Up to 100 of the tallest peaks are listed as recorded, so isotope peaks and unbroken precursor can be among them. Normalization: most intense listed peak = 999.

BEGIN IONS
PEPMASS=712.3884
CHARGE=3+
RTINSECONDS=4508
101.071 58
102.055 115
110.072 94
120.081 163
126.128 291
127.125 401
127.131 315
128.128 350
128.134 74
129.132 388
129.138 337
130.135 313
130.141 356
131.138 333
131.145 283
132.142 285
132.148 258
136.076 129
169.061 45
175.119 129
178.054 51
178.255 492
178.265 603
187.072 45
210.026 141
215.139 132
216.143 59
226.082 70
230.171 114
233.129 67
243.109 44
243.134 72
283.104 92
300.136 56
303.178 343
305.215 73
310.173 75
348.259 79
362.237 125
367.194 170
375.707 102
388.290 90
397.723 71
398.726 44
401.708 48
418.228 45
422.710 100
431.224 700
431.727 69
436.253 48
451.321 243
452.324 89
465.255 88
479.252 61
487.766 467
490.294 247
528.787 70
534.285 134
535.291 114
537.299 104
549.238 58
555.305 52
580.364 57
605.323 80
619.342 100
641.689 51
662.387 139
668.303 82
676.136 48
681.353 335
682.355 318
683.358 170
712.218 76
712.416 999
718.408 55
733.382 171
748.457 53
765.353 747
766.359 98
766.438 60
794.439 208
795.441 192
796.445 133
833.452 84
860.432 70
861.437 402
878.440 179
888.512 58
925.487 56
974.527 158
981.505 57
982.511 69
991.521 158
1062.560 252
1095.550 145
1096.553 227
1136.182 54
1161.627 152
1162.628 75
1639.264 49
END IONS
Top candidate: (tmtpro)-GQENQLVALIPYSDQR
Conf.: secure
Mods: a TMTpro tag on the N-terminus; Elemental formula: C87[13C]7H152N24[15N]2O30; Calculated mass: 2134.1343 Da; Precursor mass error: +4.2 ppm; Share of listed intensity explained: 46%; Bond coverage: 13 of 15; Protein: Transmembrane protein 106B (Tmem106b, Q80X71); Species: Mus musculus; Observed mass: 2134.143 Da; Order not fixed by the main ion series: Y12-D14
Peak assignments: 765.35 is y6, 861.44 is b5, 127.13 is reporter, 129.13 is reporter, 130.14 is reporter, 128.13 is reporter, 303.18 is y2, 129.14 is reporter, 131.14 is reporter, 127.13 is reporter, 130.14 is reporter, 126.13 is reporter, 132.14 is reporter, 131.15 is reporter, 132.15 is reporter, 1062.56 is y9, 490.29 is b2, 878.44 is y7, 733.38 is b4, 991.52 is y8, 974.53 is b6, 1161.63 is y10, 136.08 is imm(Y), 175.12 is y1, 362.24 is b1, 102.06 is imm(E), 619.34 is b3, 766.36 is y6 isotope, 668.30 is y5, 1162.63 is y10 isotope, 128.13 is reporter, 305.22 is tag ion, 860.43 is y7-H2O, 101.07 is imm(Q)

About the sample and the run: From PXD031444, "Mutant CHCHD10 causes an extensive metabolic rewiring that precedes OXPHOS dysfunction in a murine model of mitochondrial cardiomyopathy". Organism(s): Mus musculus. Sample details: material: heart. Digested with trypsin. Instrument = Orbitrap Fusion Lumos; fragmentation = HCD.